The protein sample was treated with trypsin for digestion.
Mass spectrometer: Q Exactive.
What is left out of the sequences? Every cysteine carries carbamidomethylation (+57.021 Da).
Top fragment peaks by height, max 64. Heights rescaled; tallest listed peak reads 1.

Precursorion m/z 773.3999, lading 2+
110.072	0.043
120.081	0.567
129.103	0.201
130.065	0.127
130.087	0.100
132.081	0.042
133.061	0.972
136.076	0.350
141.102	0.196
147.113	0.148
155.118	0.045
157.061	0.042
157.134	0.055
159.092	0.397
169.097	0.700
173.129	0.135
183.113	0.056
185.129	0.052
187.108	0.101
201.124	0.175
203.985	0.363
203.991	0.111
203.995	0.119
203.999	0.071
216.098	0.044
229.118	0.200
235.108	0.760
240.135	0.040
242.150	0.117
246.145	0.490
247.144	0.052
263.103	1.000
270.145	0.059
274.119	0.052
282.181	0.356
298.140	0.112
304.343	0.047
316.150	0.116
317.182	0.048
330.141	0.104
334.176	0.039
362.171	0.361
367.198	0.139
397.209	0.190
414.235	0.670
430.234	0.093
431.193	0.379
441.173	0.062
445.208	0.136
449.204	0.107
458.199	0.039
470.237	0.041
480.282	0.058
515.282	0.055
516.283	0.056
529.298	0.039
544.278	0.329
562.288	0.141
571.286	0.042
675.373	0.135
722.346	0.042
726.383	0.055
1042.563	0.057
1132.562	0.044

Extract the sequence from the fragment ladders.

Neutral precursor mass: 1544.785 Da, from m/z 773.3999 at charge 2+.

Here is the y series, read from the C-terminus and starting from water plus a proton (19.018):
y1 133.061: +114.043 = N
y2 246.145: +113.084 = L/I
y3 317.182: +71.037 = A
y4 414.235: +97.053 = P
y5 515.282: +101.047 = T
MH+ - last y ion: 1030.51 = a gap of unknown composition

In the b series, reading runs from the N-terminus and begins at a proton (1.007):
b2 263.103: +262.096 = a gap (could be D + F, or M + M, in either order)
b3 362.171: +99.068 = V
b4 449.204: +87.033 = S
b5 562.288: +113.084 = L/I
b6 675.373: +113.085 = L/I
b 1132.562: +457.189 = a gap of unknown composition

Given the precursor mass, the b ion at 675.373 and the y ion at 515.282 break bonds that are 356.14 apart: a gap of unknown composition

These singly charged ions give only part of the sequence: (262.096 Da)VSLL(356.14 Da)TPALN. Read L as L or I.

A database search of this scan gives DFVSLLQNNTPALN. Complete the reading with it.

- DF: calculated 262.095, observed 262.096
- QNN: calculated 356.144, observed 356.14
The peptide's calculated mass is 1544.783 Da.

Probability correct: 99%
Assignments: 263.103 [b2], 133.061 [y1], 235.108 [a2], 169.097 [internal PA], 414.235 [y4], 120.081 [immonium F], 246.145 [y2], 431.193 [b4-H2O], 362.171 [b3], 282.181 [internal PAL], 544.278 [b5-H2O], 229.118 [y2-NH3], 141.102 [internal PA-CO], 397.209 [y4-NH3], 201.124 [internal SL], 562.288 [b5], 173.129 [internal SL-CO], 675.373 [b6], 242.150 [internal LQ], 449.204 [b4], 330.141 [internal NNT], 187.108 [internal VS], 270.145 [internal TPA], 183.113 [internal SL-H2O], 157.134 [internal AL-CO], 515.282 [y5], 185.129 [internal AL], 247.144 [internal FV], 317.182 [y3], 216.098 [internal NT], 1132.562 [b10], 470.237 [internal LQNN], 334.176 [a3], 458.199 [internal QNNT]